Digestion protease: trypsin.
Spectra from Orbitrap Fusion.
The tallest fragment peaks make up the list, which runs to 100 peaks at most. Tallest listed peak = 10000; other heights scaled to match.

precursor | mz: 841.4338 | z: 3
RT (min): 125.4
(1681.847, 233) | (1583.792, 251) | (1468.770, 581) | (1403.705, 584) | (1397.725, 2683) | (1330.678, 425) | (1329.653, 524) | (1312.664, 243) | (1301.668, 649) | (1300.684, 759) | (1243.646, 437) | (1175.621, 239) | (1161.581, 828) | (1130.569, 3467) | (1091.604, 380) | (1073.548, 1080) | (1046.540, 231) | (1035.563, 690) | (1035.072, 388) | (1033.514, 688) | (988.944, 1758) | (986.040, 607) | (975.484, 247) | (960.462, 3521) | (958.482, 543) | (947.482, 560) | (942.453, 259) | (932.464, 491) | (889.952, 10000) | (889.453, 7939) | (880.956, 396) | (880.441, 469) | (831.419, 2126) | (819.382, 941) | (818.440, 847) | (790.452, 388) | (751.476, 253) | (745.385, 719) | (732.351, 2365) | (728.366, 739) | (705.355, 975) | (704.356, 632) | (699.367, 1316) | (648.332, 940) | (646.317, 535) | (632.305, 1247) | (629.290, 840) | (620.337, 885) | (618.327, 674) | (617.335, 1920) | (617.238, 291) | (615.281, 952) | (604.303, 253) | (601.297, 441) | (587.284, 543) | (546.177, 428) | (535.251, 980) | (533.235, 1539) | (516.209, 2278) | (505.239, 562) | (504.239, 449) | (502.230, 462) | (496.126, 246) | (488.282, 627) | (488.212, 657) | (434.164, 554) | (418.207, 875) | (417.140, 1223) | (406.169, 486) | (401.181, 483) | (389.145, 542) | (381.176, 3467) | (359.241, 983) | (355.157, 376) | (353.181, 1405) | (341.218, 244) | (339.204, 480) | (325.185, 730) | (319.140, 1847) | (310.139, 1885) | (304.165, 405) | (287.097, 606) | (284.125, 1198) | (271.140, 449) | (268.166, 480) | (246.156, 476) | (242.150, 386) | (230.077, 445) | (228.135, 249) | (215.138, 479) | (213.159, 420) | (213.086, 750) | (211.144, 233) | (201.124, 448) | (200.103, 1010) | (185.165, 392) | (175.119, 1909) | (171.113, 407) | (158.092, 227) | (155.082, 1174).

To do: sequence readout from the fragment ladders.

Neutral mass 2521.280 Da (precursor m/z 841.4338, 3+).

y ladder (C-terminus first), start = water + proton (19.018):
y1 175.119: +156.101 = R
y2 246.156: +71.037 = A
y3 359.241: +113.085 = L/I
y4 488.282: +129.041 = E
y6 732.351: +244.069 = a mass that would fit D + E, or M(+15.99) + P
y7 831.419: +99.068 = V
y8 960.462: +129.043 = E
y9 1073.548: +113.086 = L/I
y10 1130.569: +57.021 = G
y11 1243.646: +113.077 = L/I
y12 1300.684: +57.038 = G
y13 1397.725: +97.041 = P
y14 1468.770: +71.045 = A
y15 1583.792: +115.022 = D
Taking the last y ion from MH+ leaves 938.49 = residues left unassigned

b series, read from the N-terminus, beginning at a proton (1.007):
b(n) 533.235: +532.228 = residues left unassigned
b(n) 632.305: +99.070 = V
b(n) 745.385: +113.080 = L/I

From b 745.385, y 1583.792 and the neutral mass: 194.12 = possibly P + P

Reading, N- to C-terminus: <532.228>VL<194.12>DAPGLGLEV<244.069>ELAR (unresolved stretches are given as masses). L is written for L/I.

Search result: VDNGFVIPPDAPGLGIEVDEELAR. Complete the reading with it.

Gap 532.228 -> VDNGF (532.228)
Gap 194.12 -> PP (194.106)
Gap 244.069 -> DE (244.070)
Total: 2521.270 Da calculated, 2521.280 Da from the precursor.

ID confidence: high, 99%
Fragment matches: 889.952 [y17++ isotope], 889.453 [y17++], 960.462 [y8], 381.176 [internal PPDA], 1130.569 [y10], 1397.725 [y13], 732.351 [y6], 516.209 [b5-NH3], 831.419 [y7], 175.119 [y1], 310.139 [internal PPD], 319.140 [internal NGF], 533.235 [b5], 699.367 [y13++], 632.305 [b6], 284.125 [internal PDA], 155.082 [internal PG], 1073.548 [y9], 359.241 [y3], 535.251 [internal PPDAPG], 615.281 [b6-NH3], 418.207 [internal NGFV], 1300.684 [y12], 213.086 [internal PD], 728.366 [b7-NH3], 325.185 [internal PGLG], 745.385 [b7], 488.282 [y4], 287.097 [internal DNG], 1468.770 [y14], 505.239 [a5], 434.164 [internal DNGF], 268.166 [internal PGL], 339.204 [internal APGL], 246.156 [y2], 880.441 [y17-H2O++], 230.077 [internal DN], 1243.646 [y11], 213.159 [internal VI], 171.113 [internal GL], 304.165 [internal GFV], 185.165 [internal VI-CO], 942.453 [y8-H2O], 1583.792 [y15], 228.135 [internal GLG], 341.218 [internal GLGI], 211.144 [internal IP], 158.092 [y1-NH3]